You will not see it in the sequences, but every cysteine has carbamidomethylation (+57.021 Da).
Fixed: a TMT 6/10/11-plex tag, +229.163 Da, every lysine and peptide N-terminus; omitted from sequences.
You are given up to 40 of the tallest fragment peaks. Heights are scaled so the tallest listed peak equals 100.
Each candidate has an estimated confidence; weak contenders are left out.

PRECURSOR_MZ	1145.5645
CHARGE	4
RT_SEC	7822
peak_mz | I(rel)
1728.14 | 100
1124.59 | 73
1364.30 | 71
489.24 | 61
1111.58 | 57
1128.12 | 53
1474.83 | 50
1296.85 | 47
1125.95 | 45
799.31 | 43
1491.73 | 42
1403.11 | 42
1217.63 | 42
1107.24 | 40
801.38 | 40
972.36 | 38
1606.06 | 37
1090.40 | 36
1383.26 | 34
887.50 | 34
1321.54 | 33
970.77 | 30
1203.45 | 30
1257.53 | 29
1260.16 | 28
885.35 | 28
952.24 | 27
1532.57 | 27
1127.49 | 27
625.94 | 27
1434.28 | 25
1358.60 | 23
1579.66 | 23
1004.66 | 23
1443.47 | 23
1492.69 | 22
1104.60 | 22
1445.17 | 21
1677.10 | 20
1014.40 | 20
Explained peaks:
y7	972.36
y16(2+)	885.35
y18(2+) +EQ[+0.9840]	1014.40
y30(2+)	1728.14
y36(3+)	1364.30
b3 +SGD	489.24
b6 +PSQ	801.38
b9 +PLL	1124.59
b15(2+)	887.50
b16(2+) +E	952.24
b24(2+)	1434.28
b25(2+) +D	1491.73
b36(3+)	1321.54
b32(3+) or b10-H2O	1203.45
Proposed peptide: SGDPSQPLLPQHSSLETQLFCEQ[+0.9840]GDGGTEGHSPSGILEK
Certainty: 0.35
Alternatives: SGDPSQPLLPQHSSLETQLFCEQGDGGTEGHSPSGILEK as its M+1 isotope (0.20); SGDPSQPLLPQHSSLETQ[+0.9840]LFCEQGDGGTEGHSPSGILEK (0.15); SGDPSQPLLPQ[+0.9840]HSSLETQLFCEQGDGGTEGHSPSGILEK (0.10); none of these (0.20)
Precursor neutral mass: 4578.229 Da

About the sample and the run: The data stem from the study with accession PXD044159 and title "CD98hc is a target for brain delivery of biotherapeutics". Species of origin: Homo sapiens. The enzyme used for digestion was trypsin. The spectra come from Orbitrap Fusion, and fragmentation was by CID. Low-resolution MS/MS; allow 0.5 m/z on fragment masses.